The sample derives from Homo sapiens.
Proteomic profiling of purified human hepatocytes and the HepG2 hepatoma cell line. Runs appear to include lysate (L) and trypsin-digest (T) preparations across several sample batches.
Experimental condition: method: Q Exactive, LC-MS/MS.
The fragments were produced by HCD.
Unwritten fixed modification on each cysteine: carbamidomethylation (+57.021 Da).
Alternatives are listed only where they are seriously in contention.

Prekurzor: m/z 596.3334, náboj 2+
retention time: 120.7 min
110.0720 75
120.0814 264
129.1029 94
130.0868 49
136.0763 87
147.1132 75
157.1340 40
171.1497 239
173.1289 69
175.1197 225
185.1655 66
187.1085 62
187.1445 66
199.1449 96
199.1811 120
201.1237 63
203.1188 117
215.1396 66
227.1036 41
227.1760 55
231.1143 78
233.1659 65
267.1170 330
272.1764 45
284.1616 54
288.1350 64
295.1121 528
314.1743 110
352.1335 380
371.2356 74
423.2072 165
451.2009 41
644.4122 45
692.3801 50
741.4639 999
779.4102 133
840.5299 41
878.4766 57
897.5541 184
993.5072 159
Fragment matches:
  120.0814 immonium F
  175.1197 y1
  187.1085 int(SV)
  231.1143 b2-64
  267.1170 a2
  284.1616 int(VPS)
  288.1350 b3-64
  295.1121 b2
  352.1335 b3
  371.2356 y7^2
  423.2072 a4
  451.2009 b4
  644.4122 y6
  741.4639 y7
  840.5299 y8
  897.5541 y9
Possible identities:
  M[Oxidation]FGVPSVIVAR: confident, 99%
Modified residues: oxidation on M1
Elemental formula: C54H90N14O14S
Precursor mass error: +3.4 ppm